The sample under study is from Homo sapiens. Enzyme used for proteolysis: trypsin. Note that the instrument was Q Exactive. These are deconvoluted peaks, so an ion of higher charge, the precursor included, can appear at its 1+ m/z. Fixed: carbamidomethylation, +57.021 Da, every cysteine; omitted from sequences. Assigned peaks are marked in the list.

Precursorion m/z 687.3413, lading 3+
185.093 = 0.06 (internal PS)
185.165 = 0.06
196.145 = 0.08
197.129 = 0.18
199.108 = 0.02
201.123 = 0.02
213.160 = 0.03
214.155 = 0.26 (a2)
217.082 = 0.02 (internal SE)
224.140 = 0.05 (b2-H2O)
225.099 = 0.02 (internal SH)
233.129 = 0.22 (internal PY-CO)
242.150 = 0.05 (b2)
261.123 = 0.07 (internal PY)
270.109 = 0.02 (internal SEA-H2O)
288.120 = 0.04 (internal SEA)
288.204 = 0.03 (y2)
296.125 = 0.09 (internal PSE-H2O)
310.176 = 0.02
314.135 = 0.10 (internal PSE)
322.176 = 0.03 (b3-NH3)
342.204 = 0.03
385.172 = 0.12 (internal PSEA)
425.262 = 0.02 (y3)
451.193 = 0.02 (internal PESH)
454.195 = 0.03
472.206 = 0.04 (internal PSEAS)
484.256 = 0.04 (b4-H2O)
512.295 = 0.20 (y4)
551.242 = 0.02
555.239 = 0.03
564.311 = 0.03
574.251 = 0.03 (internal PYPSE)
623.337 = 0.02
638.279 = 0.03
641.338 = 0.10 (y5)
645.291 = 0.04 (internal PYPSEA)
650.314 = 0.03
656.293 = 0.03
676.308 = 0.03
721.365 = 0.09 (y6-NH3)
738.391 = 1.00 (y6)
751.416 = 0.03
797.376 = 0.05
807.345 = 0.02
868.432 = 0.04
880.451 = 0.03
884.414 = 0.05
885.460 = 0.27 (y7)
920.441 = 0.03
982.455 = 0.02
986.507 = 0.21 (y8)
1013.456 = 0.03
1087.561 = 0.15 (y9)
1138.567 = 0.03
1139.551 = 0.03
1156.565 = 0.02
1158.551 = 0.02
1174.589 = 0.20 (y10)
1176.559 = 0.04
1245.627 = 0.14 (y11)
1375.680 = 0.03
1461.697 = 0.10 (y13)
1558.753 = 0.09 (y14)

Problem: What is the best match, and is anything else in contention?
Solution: QLPYPSEASTTFPESHLR - 0.99

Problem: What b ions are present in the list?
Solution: b2.

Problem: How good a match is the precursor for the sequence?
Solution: That is an error of +0.5 ppm, since the calculated m/z is 687.3410.

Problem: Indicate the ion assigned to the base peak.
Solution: mz=738.391; ion=y6; description=the last 6 residues (PESHLR), charge 1+